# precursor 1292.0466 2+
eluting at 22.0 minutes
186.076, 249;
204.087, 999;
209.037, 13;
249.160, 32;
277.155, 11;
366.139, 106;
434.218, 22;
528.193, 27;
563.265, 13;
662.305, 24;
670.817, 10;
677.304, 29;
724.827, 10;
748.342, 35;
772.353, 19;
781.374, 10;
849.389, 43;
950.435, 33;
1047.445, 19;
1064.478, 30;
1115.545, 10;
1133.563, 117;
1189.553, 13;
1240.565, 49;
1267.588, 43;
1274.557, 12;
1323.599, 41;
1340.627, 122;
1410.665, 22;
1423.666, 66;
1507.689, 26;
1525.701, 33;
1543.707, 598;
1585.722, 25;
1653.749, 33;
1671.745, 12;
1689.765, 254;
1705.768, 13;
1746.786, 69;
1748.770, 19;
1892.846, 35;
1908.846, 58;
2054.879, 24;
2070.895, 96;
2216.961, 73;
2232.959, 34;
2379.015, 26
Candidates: no reliable match

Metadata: Source species: Trichuris suis. enzyme=trypsin. MS/MS acquired on Q Exactive.